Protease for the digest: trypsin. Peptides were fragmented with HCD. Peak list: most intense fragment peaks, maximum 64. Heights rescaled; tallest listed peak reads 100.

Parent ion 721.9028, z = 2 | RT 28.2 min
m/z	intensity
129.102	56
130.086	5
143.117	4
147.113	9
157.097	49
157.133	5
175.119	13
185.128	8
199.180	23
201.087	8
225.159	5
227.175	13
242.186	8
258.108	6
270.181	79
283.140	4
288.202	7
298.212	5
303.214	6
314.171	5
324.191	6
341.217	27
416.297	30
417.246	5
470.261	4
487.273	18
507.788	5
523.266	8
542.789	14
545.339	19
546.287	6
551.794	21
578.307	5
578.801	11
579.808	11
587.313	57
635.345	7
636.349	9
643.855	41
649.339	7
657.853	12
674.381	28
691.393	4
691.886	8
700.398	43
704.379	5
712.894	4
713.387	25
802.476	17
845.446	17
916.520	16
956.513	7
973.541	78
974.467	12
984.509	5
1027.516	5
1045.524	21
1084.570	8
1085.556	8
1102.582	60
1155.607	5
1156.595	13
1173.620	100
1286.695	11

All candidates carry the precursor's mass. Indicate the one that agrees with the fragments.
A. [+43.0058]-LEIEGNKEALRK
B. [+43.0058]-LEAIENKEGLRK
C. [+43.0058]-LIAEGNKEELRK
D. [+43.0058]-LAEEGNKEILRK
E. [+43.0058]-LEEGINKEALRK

Answer: C
Matched b and y fragment ions: 7 for A, 10 for B, 19 for C, 7 for D and 7 for E.

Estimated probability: 99%
Annotated peaks: 147.113 -> y1 | 303.214 -> y2 | 416.297 -> y3 | 545.339 -> y4 | 674.381 -> y5 | 802.476 -> y6 | 916.520 -> y7 | 973.541 -> y8 | 487.273 -> y8 2+ | 1102.582 -> y9 | 551.794 -> y9 2+ | 1173.620 -> y10 | 587.313 -> y10 2+ | 1286.695 -> y11 | 643.855 -> y11 2+ | 157.097 -> b1 | 270.181 -> b2 | 341.217 -> b3 | 470.261 -> b4 | 130.086 -> y1-NH3 | 956.513 -> y8-NH3 | 1084.570 -> y9-H2O | 1085.556 -> y9-NH3 | 542.789 -> y9-H2O 2+ | 1155.607 -> y10-H2O | 1156.595 -> y10-NH3 | 578.307 -> y10-H2O 2+ | 578.801 -> y10-NH3 2+ | 635.345 -> y11-NH3 2+ | 129.102 -> a1 | 242.186 -> a2 | 712.894 -> precursor-H2O 2+ | 713.387 -> precursor-NH3 2+ | 157.133 -> int(IA-CO) | 185.128 -> int(IA) | 201.087 -> int(AE) | 258.108 -> int(AEG) | 314.171 -> int(IAE)